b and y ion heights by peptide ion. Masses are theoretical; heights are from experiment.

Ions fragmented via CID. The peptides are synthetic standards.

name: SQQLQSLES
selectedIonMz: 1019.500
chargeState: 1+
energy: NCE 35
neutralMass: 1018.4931
peakList:
  - {mz: 344.156, intensity: 1, label: "b3"}
  - {mz: 457.241, intensity: 4, label: "b4"}
  - {mz: 563.267, intensity: 6, label: "y5"}
  - {mz: 585.299, intensity: 15, label: "b5"}
  - {mz: 672.331, intensity: 9, label: "b6"}
  - {mz: 676.351, intensity: 4, label: "y6"}
  - {mz: 785.415, intensity: 60, label: "b7"}
  - {mz: 804.410, intensity: 8, label: "y7"}
  - {mz: 914.458, intensity: 100, label: "b8"}

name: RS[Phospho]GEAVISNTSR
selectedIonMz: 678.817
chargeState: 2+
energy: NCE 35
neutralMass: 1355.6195
peakList:
  - {mz: 262.151, intensity: 7, label: "y2"}
  - {mz: 324.107, intensity: 51, label: "b2"}
  - {mz: 363.199, intensity: 14, label: "y3"}
  - {mz: 388.717, intensity: 2, label: "y7 2+"}
  - {mz: 477.242, intensity: 14, label: "y4"}
  - {mz: 488.757, intensity: 1, label: "y9 2+"}
  - {mz: 510.171, intensity: 43, label: "b4"}
  - {mz: 548.245, intensity: 3, label: "b10 2+"}
  - {mz: 564.274, intensity: 100, label: "y5"}
  - {mz: 581.208, intensity: 39, label: "b5"}
  - {mz: 591.761, intensity: 2, label: "b11 2+"}
  - {mz: 600.766, intensity: 5, label: "y11 2+"}
  - {mz: 776.426, intensity: 41, label: "y7"}
  - {mz: 793.360, intensity: 64, label: "b7"}
  - {mz: 847.463, intensity: 65, label: "y8"}
  - {mz: 880.392, intensity: 3, label: "b8"}
  - {mz: 976.506, intensity: 16, label: "y9"}
  - {mz: 994.435, intensity: 10, label: "b9"}
  - {mz: 1033.527, intensity: 89, label: "y10"}
  - {mz: 1095.483, intensity: 2, label: "b10"}
  - {mz: 1182.515, intensity: 17, label: "b11"}
  - {mz: 1200.526, intensity: 14, label: "y11"}

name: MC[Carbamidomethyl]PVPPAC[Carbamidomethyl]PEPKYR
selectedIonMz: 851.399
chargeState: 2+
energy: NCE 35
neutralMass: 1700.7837
peakList:
  - {mz: 292.078, intensity: 9, label: "b2"}
  - {mz: 389.131, intensity: 5, label: "b3"}
  - {mz: 488.200, intensity: 17, label: "b4"}
  - {mz: 559.277, intensity: 3, label: "y9 2+"}
  - {mz: 563.330, intensity: 9, label: "y4"}
  - {mz: 585.252, intensity: 2, label: "b5"}
  - {mz: 607.803, intensity: 82, label: "y10 2+"}
  - {mz: 657.337, intensity: 2, label: "y11 2+"}
  - {mz: 705.864, intensity: 27, label: "y12 2+"}
  - {mz: 753.342, intensity: 2, label: "b7"}
  - {mz: 764.343, intensity: 2, label: "b13 2+"}
  - {mz: 785.879, intensity: 2, label: "y13 2+"}
  - {mz: 789.425, intensity: 12, label: "y6"}
  - {mz: 913.373, intensity: 4, label: "b8"}
  - {mz: 949.456, intensity: 4, label: "y7"}
  - {mz: 1117.546, intensity: 7, label: "y9"}
  - {mz: 1139.468, intensity: 6, label: "b10"}
  - {mz: 1214.599, intensity: 100, label: "y10"}
  - {mz: 1313.667, intensity: 2, label: "y11"}
  - {mz: 1410.720, intensity: 14, label: "y12"}
  - {mz: 1527.679, intensity: 1, label: "b13"}

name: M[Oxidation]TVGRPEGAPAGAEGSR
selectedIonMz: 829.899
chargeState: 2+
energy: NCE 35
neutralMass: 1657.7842
peakList:
  - {mz: 319.172, intensity: 25, label: "y3"}
  - {mz: 744.363, intensity: 50, label: "y8"}
  - {mz: 787.377, intensity: 50, label: "b7"}
  - {mz: 872.422, intensity: 100, label: "y10"}
  - {mz: 1098.517, intensity: 100, label: "y12"}
  - {mz: 1340.626, intensity: 50, label: "b14"}

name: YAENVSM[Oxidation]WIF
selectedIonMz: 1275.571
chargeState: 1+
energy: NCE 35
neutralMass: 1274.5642
peakList:
  - {mz: 577.262, intensity: 5, label: "b5"}
  - {mz: 612.285, intensity: 2, label: "y4"}
  - {mz: 664.294, intensity: 2, label: "b6"}
  - {mz: 699.317, intensity: 3, label: "y5"}
  - {mz: 798.385, intensity: 1, label: "y6"}
  - {mz: 811.329, intensity: 6, label: "b7"}
  - {mz: 912.428, intensity: 2, label: "y7"}
  - {mz: 997.408, intensity: 25, label: "b8"}
  - {mz: 1041.471, intensity: 1, label: "y8"}
  - {mz: 1110.492, intensity: 100, label: "b9"}

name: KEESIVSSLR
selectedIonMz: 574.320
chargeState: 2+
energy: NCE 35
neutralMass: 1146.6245
peakList:
  - {mz: 175.119, intensity: 3, label: "y1"}
  - {mz: 258.145, intensity: 10, label: "b2"}
  - {mz: 294.155, intensity: 1, label: "b5 2+"}
  - {mz: 343.690, intensity: 3, label: "b6 2+"}
  - {mz: 375.235, intensity: 9, label: "y3"}
  - {mz: 387.187, intensity: 9, label: "b3"}
  - {mz: 430.722, intensity: 3, label: "b8 2+"}
  - {mz: 462.267, intensity: 39, label: "y4"}
  - {mz: 474.219, intensity: 6, label: "b4"}
  - {mz: 487.264, intensity: 3, label: "b9 2+"}
  - {mz: 510.272, intensity: 6, label: "y9 2+"}
  - {mz: 561.336, intensity: 55, label: "y5"}
  - {mz: 587.304, intensity: 9, label: "b5"}
  - {mz: 674.420, intensity: 19, label: "y6"}
  - {mz: 686.372, intensity: 9, label: "b6"}
  - {mz: 761.452, intensity: 43, label: "y7"}
  - {mz: 773.404, intensity: 3, label: "b7"}
  - {mz: 890.494, intensity: 84, label: "y8"}
  - {mz: 973.520, intensity: 4, label: "b9"}
  - {mz: 1019.537, intensity: 100, label: "y9"}

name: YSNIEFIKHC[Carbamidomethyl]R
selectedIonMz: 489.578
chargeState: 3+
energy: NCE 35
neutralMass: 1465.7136
peakList:
  - {mz: 175.119, intensity: 1, label: "y1"}
  - {mz: 236.608, intensity: 1, label: "y3 2+"}
  - {mz: 251.103, intensity: 11, label: "b2"}
  - {mz: 335.150, intensity: 1, label: "y2"}
  - {mz: 357.197, intensity: 2, label: "y5 2+"}
  - {mz: 365.146, intensity: 2, label: "b3"}
  - {mz: 430.732, intensity: 7, label: "y6 2+"}
  - {mz: 472.209, intensity: 11, label: "y3"}
  - {mz: 478.230, intensity: 16, label: "b4"}
  - {mz: 495.253, intensity: 3, label: "y7 2+"}
  - {mz: 551.795, intensity: 15, label: "y8 2+"}
  - {mz: 600.303, intensity: 5, label: "y4"}
  - {mz: 608.816, intensity: 100, label: "y9 2+"}
  - {mz: 652.332, intensity: 72, label: "y10 2+"}

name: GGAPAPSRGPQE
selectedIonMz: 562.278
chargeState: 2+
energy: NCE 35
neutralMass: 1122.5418
peakList:
  - {mz: 283.140, intensity: 1, label: "b4"}
  - {mz: 354.177, intensity: 10, label: "b5"}
  - {mz: 373.172, intensity: 1, label: "y3"}
  - {mz: 385.693, intensity: 6, label: "y7 2+"}
  - {mz: 430.193, intensity: 2, label: "y4"}
  - {mz: 451.230, intensity: 1, label: "b6"}
  - {mz: 469.738, intensity: 100, label: "y9 2+"}
  - {mz: 488.752, intensity: 23, label: "b11 2+"}
  - {mz: 505.257, intensity: 9, label: "y10 2+"}
  - {mz: 538.262, intensity: 3, label: "b7"}
  - {mz: 586.294, intensity: 1, label: "y5"}
  - {mz: 694.363, intensity: 3, label: "b8"}
  - {mz: 751.385, intensity: 2, label: "b9"}
  - {mz: 770.379, intensity: 28, label: "y7"}
  - {mz: 841.416, intensity: 2, label: "y8"}
  - {mz: 938.469, intensity: 4, label: "y9"}
  - {mz: 976.496, intensity: 2, label: "b11"}

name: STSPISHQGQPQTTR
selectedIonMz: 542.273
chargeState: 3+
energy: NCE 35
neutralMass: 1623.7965
peakList:
  - {mz: 189.087, intensity: 5, label: "b2"}
  - {mz: 276.167, intensity: 2, label: "y2"}
  - {mz: 301.666, intensity: 24, label: "y5 2+"}
  - {mz: 377.214, intensity: 2, label: "y3"}
  - {mz: 458.236, intensity: 2, label: "y8 2+"}
  - {mz: 486.256, intensity: 4, label: "b5"}
  - {mz: 505.273, intensity: 2, label: "y4"}
  - {mz: 512.246, intensity: 26, label: "b10 2+"}
  - {mz: 526.765, intensity: 6, label: "y9 2+"}
  - {mz: 570.281, intensity: 6, label: "y10 2+"}
  - {mz: 602.326, intensity: 37, label: "y5"}
  - {mz: 624.802, intensity: 1, label: "b12 2+"}
  - {mz: 626.823, intensity: 5, label: "y11 2+"}
  - {mz: 675.326, intensity: 80, label: "b13 2+"}
  - {mz: 710.347, intensity: 7, label: "b7"}
  - {mz: 718.866, intensity: 100, label: "y13 2+"}
  - {mz: 1023.485, intensity: 5, label: "b10"}

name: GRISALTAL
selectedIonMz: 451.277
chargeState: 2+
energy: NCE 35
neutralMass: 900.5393
peakList:
  - {mz: 132.102, intensity: 5, label: "y1"}
  - {mz: 203.139, intensity: 19, label: "y2"}
  - {mz: 304.187, intensity: 17, label: "y3"}
  - {mz: 350.211, intensity: 4, label: "b7 2+"}
  - {mz: 385.730, intensity: 100, label: "b8 2+"}
  - {mz: 414.246, intensity: 2, label: "b4"}
  - {mz: 417.271, intensity: 3, label: "y4"}
  - {mz: 485.283, intensity: 4, label: "b5"}
  - {mz: 488.308, intensity: 1, label: "y5"}
  - {mz: 598.367, intensity: 29, label: "b6"}
  - {mz: 688.424, intensity: 1, label: "y7"}
  - {mz: 699.415, intensity: 36, label: "b7"}
  - {mz: 770.452, intensity: 46, label: "b8"}